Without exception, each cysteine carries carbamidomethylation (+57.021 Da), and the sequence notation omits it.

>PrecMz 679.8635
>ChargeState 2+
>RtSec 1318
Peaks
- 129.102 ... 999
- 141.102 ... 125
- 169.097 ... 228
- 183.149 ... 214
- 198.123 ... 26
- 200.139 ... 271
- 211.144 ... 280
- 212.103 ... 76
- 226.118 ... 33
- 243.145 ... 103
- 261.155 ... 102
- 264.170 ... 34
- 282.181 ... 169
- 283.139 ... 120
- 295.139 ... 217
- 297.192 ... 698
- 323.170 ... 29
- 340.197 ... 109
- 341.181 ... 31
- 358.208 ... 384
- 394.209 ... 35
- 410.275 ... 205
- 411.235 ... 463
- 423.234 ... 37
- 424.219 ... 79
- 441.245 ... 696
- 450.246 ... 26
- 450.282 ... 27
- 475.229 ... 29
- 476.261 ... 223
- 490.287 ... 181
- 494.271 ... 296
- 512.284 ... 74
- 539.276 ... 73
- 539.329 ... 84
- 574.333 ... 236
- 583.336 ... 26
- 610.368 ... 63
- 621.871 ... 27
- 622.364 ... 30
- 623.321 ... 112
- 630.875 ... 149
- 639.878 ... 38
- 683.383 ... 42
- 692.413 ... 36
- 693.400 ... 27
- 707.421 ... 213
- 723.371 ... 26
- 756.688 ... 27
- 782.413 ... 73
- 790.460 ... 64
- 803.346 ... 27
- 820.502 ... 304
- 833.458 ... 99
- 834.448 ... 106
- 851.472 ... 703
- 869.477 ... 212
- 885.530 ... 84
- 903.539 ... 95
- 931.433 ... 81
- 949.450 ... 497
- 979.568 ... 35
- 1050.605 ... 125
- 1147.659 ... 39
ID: IPAKPANKT(ph)PNK
Est. probability: 99%
PTMs: phosphorylation on T9; Calculated monoisotopic mass: 1357.7119 Da; Error: +0.4 ppm; Backbone bonds with an ion: 8 of 11; Precursor neutral mass: 1357.712 Da; Order not shown by the fragments: P5-N7, N11-K12
Interpreted peaks:
129.102	y_1-H2O
141.102	internal PA-CO
169.097	internal PA
183.149	a_2
200.139	internal AK
211.144	b_2
212.103	internal PN
243.145	y_2-H2O
261.155	y_2
264.170	b_3-H2O
282.181	b_3
283.139	internal PAN
297.192	internal PAK
340.197	y_3-H2O
341.181	y_3-NH3
358.208	y_3
410.275	b_4
411.235	internal KPAN
441.245	y_4-H3PO4
475.229	y_8^2
490.287	y_9-H3PO4^2
539.276	y_9^2
574.333	y_11-H3PO4^2
623.321	y_11^2
630.875	p-H3PO4^2
683.383	y_6-H3PO4
692.413	b_7
820.502	b_8
851.472	y_8-H3PO4
903.539	b_9-H3PO4
931.433	y_8-H2O
949.450	y_8
979.568	y_9-H3PO4
1050.605	y_10-H3PO4
1147.659	y_11-H3PO4

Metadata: The proteins were cleaved with trypsin. Run on Orbitrap Fusion.